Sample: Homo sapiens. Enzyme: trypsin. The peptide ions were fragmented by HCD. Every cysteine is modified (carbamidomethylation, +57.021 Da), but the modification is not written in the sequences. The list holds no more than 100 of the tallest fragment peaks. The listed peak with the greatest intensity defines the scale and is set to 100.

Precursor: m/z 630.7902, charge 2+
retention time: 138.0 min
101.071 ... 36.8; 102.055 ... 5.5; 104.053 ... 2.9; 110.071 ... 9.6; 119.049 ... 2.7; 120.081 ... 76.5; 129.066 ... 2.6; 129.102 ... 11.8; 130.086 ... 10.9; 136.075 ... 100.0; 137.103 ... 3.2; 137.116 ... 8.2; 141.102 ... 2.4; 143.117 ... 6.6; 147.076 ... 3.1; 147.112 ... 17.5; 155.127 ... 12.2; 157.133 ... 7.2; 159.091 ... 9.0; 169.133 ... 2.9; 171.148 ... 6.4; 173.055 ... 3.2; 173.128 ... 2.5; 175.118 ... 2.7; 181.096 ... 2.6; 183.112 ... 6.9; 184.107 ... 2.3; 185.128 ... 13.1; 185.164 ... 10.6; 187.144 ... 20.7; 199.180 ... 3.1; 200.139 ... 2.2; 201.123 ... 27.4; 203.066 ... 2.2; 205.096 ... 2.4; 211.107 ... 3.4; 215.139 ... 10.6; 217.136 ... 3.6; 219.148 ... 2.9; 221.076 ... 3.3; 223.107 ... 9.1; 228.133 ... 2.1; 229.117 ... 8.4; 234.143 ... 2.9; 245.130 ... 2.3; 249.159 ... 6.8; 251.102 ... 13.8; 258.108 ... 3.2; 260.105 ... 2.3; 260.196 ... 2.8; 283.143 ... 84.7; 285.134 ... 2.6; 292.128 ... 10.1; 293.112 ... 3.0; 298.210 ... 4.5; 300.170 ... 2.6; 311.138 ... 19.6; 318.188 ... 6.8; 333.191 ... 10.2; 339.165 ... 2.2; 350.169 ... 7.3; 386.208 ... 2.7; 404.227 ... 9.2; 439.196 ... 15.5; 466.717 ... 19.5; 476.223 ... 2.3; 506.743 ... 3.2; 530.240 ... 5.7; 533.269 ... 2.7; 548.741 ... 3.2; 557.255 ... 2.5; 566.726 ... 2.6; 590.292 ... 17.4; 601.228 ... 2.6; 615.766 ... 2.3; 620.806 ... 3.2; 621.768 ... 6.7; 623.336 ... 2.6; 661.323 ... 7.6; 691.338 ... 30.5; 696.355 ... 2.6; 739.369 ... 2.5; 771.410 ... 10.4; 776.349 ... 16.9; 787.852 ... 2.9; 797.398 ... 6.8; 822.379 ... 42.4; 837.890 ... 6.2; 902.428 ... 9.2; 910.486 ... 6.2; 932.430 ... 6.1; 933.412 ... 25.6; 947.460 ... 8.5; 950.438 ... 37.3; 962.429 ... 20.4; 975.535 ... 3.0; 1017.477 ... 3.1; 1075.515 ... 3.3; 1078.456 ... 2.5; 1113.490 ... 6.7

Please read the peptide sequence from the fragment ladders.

The neutral mass of the precursor (m/z 630.7902, 2+) is 1259.566 Da.

Stepping through the y ions from the C-terminus, beginning from water plus a proton (19.018):
y1 147.112: +128.094 = K
y2 333.191: +186.079 = W
y3 404.227: +71.036 = A
y4 533.269: +129.042 = E
y5 590.292: +57.023 = G
y6 691.338: +101.046 = T
y7 822.379: +131.041 = M
y8 950.438: +128.059 = Q
y9 1113.490: +163.052 = Y
How far from the last y ion to MH+? 147.08 = F

The b ladder begins at 1.007 (a proton) and is read from the N-terminus:
b2 311.138: +310.131 = a gap that could be F + Y
b3 439.196: +128.058 = Q

Peptide matched to the spectrum: FYQMTGEAWK, computed mass 1259.564 Da.

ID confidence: firm, 99%
Fragment matches:
* 101.071 = Imm-Q
* 102.055 = Imm-E
* 104.053 = Imm-M
* 120.081 = Imm-F
* 129.102 = y1-H2O
* 130.086 = y1-NH3
* 136.075 = Imm-Y
* 147.112 = y1
* 159.091 = Imm-W
* 258.108 = GEA internal
* 260.105 = QM internal
* 283.143 = a2
* 292.128 = YQ internal
* 311.138 = b2
* 333.191 = y2
* 404.227 = y3
* 439.196 = b3
* 466.717 = y8-H2O++
* 533.269 = y4
* 548.741 = y9-NH3++
* 557.255 = y9++
* 590.292 = y5
* 691.338 = y6
* 822.379 = y7
* 932.430 = y8-H2O
* 933.412 = y8-NH3
* 950.438 = y8
* 1113.490 = y9